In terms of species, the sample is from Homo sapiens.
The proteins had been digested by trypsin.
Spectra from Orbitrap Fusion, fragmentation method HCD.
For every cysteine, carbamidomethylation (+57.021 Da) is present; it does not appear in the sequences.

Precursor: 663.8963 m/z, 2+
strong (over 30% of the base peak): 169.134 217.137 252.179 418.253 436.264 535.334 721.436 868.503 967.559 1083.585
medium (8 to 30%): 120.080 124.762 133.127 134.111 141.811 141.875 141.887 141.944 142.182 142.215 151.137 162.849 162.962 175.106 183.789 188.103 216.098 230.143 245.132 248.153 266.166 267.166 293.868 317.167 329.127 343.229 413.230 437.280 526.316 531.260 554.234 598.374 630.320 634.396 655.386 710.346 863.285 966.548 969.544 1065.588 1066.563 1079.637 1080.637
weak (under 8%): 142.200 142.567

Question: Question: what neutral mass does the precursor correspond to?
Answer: 1325.778 Da, found by subtracting 1.00728 from the m/z and multiplying the difference by 2.

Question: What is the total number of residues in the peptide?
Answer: Its length is 11 residues.

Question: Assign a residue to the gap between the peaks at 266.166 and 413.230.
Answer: The step is 147.064; phenylalanine (F) has residue mass 147.068 and matches it.

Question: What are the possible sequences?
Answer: DK[Label:2H(4)]LNNLVLFDK[Label:2H(4)]
Estimated probability: 99%

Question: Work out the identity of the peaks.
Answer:
* 120.080 = immonium F
* 133.127 = y1-H2O
* 134.111 = y1-NH3
* 151.137 = y1
* 230.143 = b2-H2O
* 248.153 = b2
* 266.166 = y2
* 343.229 = b3-H2O
* 413.230 = y3
* 526.316 = y4
* 655.386 = p-NH3^2
* 721.436 = y6-NH3
* 966.548 = y8
* 1079.637 = y9

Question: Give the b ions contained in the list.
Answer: b2.

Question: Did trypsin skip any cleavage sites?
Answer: Missed sites: 0.

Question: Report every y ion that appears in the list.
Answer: y1, y2, y3, y4, y8 and y9.